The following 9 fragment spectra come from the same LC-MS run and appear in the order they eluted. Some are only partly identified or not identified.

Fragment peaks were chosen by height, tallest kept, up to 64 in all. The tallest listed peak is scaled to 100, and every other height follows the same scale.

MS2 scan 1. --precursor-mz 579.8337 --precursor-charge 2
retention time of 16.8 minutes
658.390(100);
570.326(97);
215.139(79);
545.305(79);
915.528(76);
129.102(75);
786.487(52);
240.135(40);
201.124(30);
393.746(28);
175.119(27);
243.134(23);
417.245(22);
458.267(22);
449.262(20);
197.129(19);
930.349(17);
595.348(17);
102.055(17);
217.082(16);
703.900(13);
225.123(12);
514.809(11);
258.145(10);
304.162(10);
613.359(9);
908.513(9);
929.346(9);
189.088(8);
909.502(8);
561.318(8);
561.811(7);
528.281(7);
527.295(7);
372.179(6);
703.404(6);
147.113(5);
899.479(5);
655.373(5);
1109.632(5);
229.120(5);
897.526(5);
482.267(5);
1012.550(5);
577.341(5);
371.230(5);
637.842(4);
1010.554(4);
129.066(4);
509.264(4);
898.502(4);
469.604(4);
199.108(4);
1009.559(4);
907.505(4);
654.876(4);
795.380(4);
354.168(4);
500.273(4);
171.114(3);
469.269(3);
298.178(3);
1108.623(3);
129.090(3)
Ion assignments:
102.06,a1
175.12,y1
215.14,a2
225.12,b2-H2O
240.14,internal EK-H2O
243.13,b2
258.15,internal EK
298.18,b5-H2O^2
304.16,y2
354.17,b3-H2O
371.23,internal IEK
372.18,b3
393.75,y6^2
417.25,y3
449.26,y7-H2O^2
458.27,y7^2
482.27,b4-H2O
500.27,b4
514.81,y8^2
527.30,y4-H2O
528.28,y4-NH3
545.31,y4
570.33,precursor-H2O^2
595.35,b5-H2O
613.36,b5
658.39,y5
786.49,y6
898.50,y7-NH3
915.53,y7
ID: EIEKIQLER with an M+1 precursor
Confidence: 99%

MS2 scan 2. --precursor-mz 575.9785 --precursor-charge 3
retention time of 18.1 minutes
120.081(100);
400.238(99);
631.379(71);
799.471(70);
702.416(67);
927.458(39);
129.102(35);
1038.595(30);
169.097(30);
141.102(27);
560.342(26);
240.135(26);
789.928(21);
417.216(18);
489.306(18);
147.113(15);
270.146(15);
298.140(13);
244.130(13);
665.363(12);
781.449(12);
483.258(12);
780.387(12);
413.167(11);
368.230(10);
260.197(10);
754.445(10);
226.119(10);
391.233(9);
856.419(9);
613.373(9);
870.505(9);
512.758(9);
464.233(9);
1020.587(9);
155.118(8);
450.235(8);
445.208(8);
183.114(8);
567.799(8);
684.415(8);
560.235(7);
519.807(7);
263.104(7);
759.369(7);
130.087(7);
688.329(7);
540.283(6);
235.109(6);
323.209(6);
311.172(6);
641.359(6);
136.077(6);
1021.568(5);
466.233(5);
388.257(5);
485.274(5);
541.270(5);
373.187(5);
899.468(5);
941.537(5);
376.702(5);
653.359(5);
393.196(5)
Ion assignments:
120.08,imm. F
129.10,y1-H2O
130.09,y1-NH3
141.10,internal PA-CO
147.11,y1
155.12,internal T[Dehydrated]V-CO
169.10,internal PA
183.11,internal T[Dehydrated]V
235.11,a2
240.14,internal PAA
244.13,internal DK
260.20,y2
263.10,b2
298.14,internal DT[Dehydrated]V
311.17,internal AAPA
368.23,internal KPAA
388.26,y3
391.23,y8-H2O^2
393.20,b7^2
400.24,y8^2
413.17,internal DT[Dehydrated]VD
417.22,a4
445.21,b4
464.23,b9^2
489.31,y4
512.76,b10^2
519.81,y11^2
560.24,b5
560.34,y5
613.37,y6-H2O
631.38,y6
641.36,y13^2
688.33,b6
702.42,y7
789.93,y16^2
799.47,y8
856.42,b8
870.51,y9
899.47,a9
927.46,b9
941.54,y10
1020.59,y11-H2O
1021.57,y11-NH3
1038.60,y11
ID: FDT[Dehydrated]VDKPAAPAAATQLK
Confidence: 75%
Runners-up: FDTVD[Dehydrated]KPAAPAAATQLK [10%]; other [15%]
The peaks do not settle the modification site.

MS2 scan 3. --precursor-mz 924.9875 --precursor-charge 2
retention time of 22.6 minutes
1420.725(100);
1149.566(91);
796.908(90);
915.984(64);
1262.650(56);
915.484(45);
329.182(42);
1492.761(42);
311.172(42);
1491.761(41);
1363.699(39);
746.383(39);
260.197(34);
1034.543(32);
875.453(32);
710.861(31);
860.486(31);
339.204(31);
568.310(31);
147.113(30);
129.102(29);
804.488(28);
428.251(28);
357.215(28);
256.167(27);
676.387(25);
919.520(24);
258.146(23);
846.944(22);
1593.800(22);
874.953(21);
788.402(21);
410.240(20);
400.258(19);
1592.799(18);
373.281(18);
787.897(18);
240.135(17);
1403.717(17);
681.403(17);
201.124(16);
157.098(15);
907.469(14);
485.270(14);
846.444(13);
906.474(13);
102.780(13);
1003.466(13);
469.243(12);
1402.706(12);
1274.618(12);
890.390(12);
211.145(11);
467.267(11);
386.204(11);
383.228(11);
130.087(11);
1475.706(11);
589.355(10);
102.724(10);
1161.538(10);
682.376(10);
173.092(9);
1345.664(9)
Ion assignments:
129.10,a2
130.09,y1-NH3
147.11,y1
157.10,b2
173.09,internal TA
201.12,internal VT
240.14,internal GVT-H2O
256.17,b3
258.15,internal GVT
260.20,y2
329.18,internal GVTA
339.20,b4-H2O
357.22,b4
373.28,y3
400.26,a5
410.24,b5-H2O
428.25,b5
467.27,b6-H2O
485.27,b6
568.31,b7-H2O
589.36,y5
676.39,y6
681.40,b8-H2O
710.86,y13^2
746.38,y14^2
787.90,y15-H2O^2
788.40,y15-NH3^2
796.91,y15^2
804.49,y7
846.44,y16^2
846.94,y16^2+i
874.95,y17^2
875.45,y17^2+i
915.48,precursor-H2O^2
915.98,precursor-NH3^2
919.52,y8
1034.54,y9
1149.57,y10
1262.65,y11
1363.70,y12
1402.71,y13-H2O
1403.72,y13-H2O+i
1420.73,y13
1475.71,b15
1491.76,y14
1492.76,y14+i
1592.80,y15
1593.80,y15+i
ID: VGVTAGTIDDDKSSELLK with an M+1 precursor
Confidence: 99%

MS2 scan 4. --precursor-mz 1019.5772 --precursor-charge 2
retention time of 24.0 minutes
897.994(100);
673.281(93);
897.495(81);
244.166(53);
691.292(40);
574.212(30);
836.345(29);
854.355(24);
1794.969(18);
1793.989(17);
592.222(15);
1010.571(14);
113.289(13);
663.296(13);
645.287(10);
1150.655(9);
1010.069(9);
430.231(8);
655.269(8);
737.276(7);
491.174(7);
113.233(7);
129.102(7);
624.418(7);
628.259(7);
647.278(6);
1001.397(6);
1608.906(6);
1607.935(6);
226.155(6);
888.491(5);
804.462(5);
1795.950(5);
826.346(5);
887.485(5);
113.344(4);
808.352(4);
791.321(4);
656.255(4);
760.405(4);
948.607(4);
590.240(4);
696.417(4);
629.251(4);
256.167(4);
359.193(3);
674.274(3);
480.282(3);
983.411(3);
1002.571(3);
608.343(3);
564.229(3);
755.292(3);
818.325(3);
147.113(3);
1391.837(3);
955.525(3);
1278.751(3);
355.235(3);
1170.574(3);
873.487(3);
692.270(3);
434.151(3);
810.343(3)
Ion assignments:
129.10,y1-H2O
147.11,y1
226.16,y2-H2O
244.17,y2
256.17,b3
355.24,b4
359.19,y3
430.23,y4
624.42,b6
696.42,b14^2
804.46,b16^2
887.49,y8
888.49,b18-H2O^2
897.50,b18^2
897.99,b18^2+i
948.61,b10
1010.07,precursor-H2O^2
1010.57,precursor-NH3^2
1150.66,b12
1278.75,b13
1391.84,b14
1607.94,b16
1793.99,b18
ID: AALVLRGPGLSDKITDADPK with an M+1 precursor
Confidence: 99%

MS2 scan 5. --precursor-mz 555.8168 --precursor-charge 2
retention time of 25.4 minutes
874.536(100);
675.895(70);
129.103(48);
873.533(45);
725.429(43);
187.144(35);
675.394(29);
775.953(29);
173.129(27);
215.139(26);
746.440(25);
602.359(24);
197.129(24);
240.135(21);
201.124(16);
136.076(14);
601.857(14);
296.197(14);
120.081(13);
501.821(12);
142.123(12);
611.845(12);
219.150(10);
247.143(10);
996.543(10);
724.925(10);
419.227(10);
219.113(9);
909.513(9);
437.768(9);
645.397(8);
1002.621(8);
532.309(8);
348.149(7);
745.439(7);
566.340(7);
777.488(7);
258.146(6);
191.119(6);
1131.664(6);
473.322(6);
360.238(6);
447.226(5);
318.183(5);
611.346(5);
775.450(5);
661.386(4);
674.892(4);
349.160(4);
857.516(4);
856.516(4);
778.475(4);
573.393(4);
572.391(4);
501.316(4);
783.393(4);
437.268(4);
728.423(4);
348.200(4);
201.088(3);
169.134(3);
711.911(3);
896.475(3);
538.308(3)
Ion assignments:
129.10,y1-H2O
136.08,imm. Y
173.13,a2
201.12,b2
258.15,y5-NH3^2
419.23,y4
447.23,b4-H2O
532.31,y5
645.40,y6
746.44,y7
909.51,y8
996.54,y9
ID: ISYTLLNASK with an M+1 precursor
Confidence: 95%

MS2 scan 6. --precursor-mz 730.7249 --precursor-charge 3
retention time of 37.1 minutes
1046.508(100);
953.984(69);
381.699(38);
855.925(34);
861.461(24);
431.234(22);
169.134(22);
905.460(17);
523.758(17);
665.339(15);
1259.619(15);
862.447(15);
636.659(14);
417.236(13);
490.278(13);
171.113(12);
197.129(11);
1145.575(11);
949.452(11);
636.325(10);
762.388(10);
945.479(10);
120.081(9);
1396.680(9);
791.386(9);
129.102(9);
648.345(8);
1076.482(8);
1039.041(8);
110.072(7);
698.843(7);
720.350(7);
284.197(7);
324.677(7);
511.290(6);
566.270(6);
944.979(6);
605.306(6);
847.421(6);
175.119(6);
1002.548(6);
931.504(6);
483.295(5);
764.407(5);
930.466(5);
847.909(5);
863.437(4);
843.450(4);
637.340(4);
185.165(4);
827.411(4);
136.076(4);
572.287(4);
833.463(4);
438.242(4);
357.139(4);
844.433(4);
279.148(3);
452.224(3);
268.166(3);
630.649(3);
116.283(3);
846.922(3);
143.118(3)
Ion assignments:
110.07,imm. H
143.12,a2
169.13,internal PV-CO
171.11,b2
175.12,y1
197.13,internal PV
268.17,internal GLP
284.20,b3
490.28,y3
511.29,internal PVGSGI
523.76,y8^2
605.31,y4
636.33,y17^3
636.66,y17^3+i
698.84,y11^2
791.39,y5
827.41,y14^2
846.92,y15-H2O^2
847.42,y15-H2O^2+i
855.93,y15^2
905.46,y16^2
944.98,y17-H2O^2
945.48,y17-NH3^2
949.45,y7
953.98,y17^2
1039.04,y19^2
1046.51,y8
1145.58,y9
1259.62,y10
1396.68,y11
ID: LGLPVGSGIHNVPSAWDW[Oxidation]LR
Confidence: 75%
Runners-up: other [25%]

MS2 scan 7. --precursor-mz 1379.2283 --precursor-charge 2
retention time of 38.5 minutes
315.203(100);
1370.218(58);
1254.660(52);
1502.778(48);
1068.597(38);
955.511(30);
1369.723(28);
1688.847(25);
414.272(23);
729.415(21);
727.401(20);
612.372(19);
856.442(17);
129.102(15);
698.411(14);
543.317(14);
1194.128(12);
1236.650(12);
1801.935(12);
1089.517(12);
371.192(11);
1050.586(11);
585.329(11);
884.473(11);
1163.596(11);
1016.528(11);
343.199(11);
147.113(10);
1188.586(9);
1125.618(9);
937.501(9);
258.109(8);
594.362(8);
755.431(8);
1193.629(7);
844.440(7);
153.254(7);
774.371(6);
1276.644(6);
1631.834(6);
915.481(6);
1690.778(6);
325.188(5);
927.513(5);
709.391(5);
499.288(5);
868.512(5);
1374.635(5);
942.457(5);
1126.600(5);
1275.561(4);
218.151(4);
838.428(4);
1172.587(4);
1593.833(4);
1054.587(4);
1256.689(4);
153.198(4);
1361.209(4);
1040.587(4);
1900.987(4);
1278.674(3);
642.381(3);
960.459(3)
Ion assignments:
129.10,y1-H2O
147.11,y1
218.15,y2
258.11,b3
315.20,y3
343.20,a4
371.19,b4
414.27,y4
499.29,b5
543.32,y5
594.36,b6-H2O
612.37,b6
642.38,y6
709.39,b7-H2O
727.40,b7
729.42,y7
838.43,b8-H2O
844.44,y8
856.44,b8
915.48,y9
927.51,a9
937.50,b9-H2O
955.51,b9
1016.53,y10
1050.59,b10-H2O
1068.60,b10
1125.62,b11
1163.60,y11
1193.63,y22^2
1194.13,y22^2+i
1236.65,b12-H2O
1254.66,b12
1278.67,y24^2
1369.72,precursor-H2O^2
1370.22,precursor-H2O^2+i
1502.78,y14
1593.83,b15
1688.85,y16
1801.94,y17
1900.99,y18
ID: EAGIKLDEVIGEPELFTADSVEVPAK with an M+1 precursor
Confidence: 99%

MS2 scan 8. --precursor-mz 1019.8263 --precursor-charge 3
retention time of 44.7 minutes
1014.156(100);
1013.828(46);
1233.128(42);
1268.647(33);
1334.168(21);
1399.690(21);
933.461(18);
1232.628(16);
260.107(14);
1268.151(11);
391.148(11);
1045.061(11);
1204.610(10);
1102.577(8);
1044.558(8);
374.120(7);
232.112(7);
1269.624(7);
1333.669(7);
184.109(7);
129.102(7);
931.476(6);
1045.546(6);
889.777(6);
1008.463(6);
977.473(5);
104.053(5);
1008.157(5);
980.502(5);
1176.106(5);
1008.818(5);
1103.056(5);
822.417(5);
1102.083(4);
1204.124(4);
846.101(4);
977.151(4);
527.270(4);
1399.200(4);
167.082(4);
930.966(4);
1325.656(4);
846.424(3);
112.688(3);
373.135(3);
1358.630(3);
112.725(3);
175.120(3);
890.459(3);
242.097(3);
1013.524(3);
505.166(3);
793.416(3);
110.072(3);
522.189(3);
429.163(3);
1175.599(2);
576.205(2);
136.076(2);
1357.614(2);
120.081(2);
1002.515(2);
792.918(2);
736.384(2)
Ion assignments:
104.05,imm. M
110.07,imm. H
120.08,imm. F
175.12,y1
232.11,a2
242.10,b2-H2O
260.11,b2
373.14,b3-H2O
374.12,b3-NH3
391.15,b3
505.17,b4-NH3
522.19,b4
527.27,y4
576.21,b5-NH3
736.38,y12^2
792.92,y13^2
793.42,y13^2+i
930.97,y15^2
931.48,y15^2+i
980.50,y16^2
1013.83,precursor-NH3^3
1014.16,precursor-NH3^3+i
1044.56,y17^2
1045.06,y17^2+i
1102.08,y18^2
1102.58,y18^2+i
1175.60,y19^2
1176.11,y19^2+i
1204.12,y20^2
1232.63,y21^2
1233.13,y21^2+i
1268.15,y22^2
1268.65,y22^2+i
1333.67,y23^2
1334.17,y23^2+i
1399.20,y24^2
ID: QMMMAGGFDKVFEIAQIFRAEEHNTR with an M+1 precursor
Confidence: 99%

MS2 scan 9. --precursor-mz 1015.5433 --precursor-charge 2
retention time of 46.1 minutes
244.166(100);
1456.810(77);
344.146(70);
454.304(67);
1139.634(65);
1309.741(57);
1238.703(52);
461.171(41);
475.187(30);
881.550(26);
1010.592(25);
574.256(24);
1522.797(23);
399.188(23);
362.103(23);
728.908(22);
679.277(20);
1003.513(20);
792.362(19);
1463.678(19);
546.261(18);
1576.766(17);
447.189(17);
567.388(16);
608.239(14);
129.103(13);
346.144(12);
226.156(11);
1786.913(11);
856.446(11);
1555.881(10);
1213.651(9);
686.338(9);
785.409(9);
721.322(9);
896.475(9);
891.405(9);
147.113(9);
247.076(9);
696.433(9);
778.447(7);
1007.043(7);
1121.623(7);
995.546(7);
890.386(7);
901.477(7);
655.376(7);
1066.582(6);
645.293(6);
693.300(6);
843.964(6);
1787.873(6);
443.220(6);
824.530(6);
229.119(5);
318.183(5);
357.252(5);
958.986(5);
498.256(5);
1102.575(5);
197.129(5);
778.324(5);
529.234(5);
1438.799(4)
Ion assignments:
129.10,y1-H2O
147.11,y1
226.16,y2-H2O
229.12,b2
244.17,y2
247.08,internal DM
318.18,internal VFA
344.15,b3
346.14,internal DMV
357.25,y3
362.10,internal DDM
447.19,a4
454.30,y4
461.17,internal DDMV
475.19,b4
546.26,a5
567.39,y5
574.26,b5
655.38,y12^2
696.43,y6
721.32,b6
728.91,y13^2
778.45,y14^2
792.36,b7
824.53,y7
843.96,y15^2
881.55,y8
901.48,y16^2
958.99,y17^2
1010.59,y9
1121.62,y10-H2O
1139.63,y10
1238.70,y11
1309.74,y12
1438.80,y13-H2O
1456.81,y13
1463.68,b13
1555.88,y14
1576.77,b14
1786.91,b16
ID: IDDMVFAVEEGKEIPLPK
Confidence: 90%

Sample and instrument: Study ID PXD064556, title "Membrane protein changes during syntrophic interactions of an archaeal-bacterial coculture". Species listed for the study: Nitratidesulfovibrio vulgaris str. Hildenborough and Methanococcus maripaludis S2. Sample conditions: treatment: monoculture; material: whole cells; medium: CCMA medium, anaerobic, 37 °C; time: stationary phase. Proteolysis: trypsin. MS2 spectra: HCD, acquired on Orbitrap Exploris 480.